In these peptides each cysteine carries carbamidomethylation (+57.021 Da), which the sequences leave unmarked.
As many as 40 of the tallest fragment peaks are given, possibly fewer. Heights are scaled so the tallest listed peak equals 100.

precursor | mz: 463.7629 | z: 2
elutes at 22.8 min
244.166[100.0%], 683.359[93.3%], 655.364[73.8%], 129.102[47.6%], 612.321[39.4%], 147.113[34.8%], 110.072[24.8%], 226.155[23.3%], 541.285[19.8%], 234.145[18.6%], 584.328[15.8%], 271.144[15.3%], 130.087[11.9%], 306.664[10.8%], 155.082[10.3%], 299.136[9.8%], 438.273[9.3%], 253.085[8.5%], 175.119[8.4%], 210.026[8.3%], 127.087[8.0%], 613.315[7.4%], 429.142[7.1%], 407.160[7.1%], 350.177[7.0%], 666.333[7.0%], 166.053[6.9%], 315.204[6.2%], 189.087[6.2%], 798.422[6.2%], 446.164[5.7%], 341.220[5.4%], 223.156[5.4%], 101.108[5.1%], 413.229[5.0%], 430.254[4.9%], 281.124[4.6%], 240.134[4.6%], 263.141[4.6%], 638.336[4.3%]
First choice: RANAQAAPK (0.99)
Mods: none
Formula: C38H67N15O12
Monoisotopic mass: 925.5094 Da
Mass error: +2.0 ppm
Share of listed intensity explained: 73%
Bond coverage: 5 of 8
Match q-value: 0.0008
Order not fixed by the main ion series: R1-A4
Identified fragments: 244.166 y2, 683.359 b7, 655.364 a7, 129.102 y1-H2O, 612.321 b6, 147.113 y1, 226.155 y2-H2O, 541.285 b5, 584.328 a6, 271.144 b5^2, 130.087 y1-NH3, 306.664 b6^2, 666.333 b7-NH3, 315.204 y3, 101.108 K immonium, 413.229 b4, 240.134 int AAP

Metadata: Proteins were cut into peptides with trypsin. Instrument: Q Exactive (fragmentation by HCD).